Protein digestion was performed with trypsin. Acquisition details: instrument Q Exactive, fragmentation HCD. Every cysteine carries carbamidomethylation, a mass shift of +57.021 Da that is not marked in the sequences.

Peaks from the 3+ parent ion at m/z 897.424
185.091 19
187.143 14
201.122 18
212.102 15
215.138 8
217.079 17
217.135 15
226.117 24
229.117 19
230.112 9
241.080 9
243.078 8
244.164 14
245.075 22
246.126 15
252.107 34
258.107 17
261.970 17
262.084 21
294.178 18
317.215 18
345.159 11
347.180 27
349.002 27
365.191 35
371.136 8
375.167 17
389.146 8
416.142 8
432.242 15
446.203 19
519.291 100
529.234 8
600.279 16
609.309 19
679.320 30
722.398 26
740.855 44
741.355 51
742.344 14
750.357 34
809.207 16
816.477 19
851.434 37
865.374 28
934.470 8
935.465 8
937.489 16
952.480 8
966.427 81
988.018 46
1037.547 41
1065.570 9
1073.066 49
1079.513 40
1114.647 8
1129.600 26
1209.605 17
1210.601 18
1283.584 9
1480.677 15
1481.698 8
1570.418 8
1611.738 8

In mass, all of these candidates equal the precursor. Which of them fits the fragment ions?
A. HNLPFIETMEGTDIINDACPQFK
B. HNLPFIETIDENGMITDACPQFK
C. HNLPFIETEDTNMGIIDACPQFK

Answer: B

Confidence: 99%
Fragment ions: [(294.18, "y2"), (519.29, "y4"), (679.32, "y5"), (750.36, "y6"), (865.37, "y7"), (966.43, "y8"), (1079.51, "y9"), (252.11, "b2"), (365.19, "b3"), (609.31, "b5"), (722.40, "b6"), (851.43, "b7"), (952.48, "b8"), (1065.57, "b9"), (740.86, "b13++"), (1611.74, "b14"), (347.18, "b3-H2O"), (934.47, "b8-H2O"), (935.47, "b8-NH3"), (187.14, "int TI-CO"), (201.12, "int ID-CO"), (215.14, "int TI"), (217.08, "int TD"), (226.12, "int PQ"), (229.12, "int ID"), (245.08, "int DE"), (741.36, "b13++ isotope")]
Probable co-eluting peptide: TATCLAVTSVNSEDKNALATLVDAVK/3 at m/z 897.80, with y3 317.22, y4 432.24, y8 816.48, y11 1114.65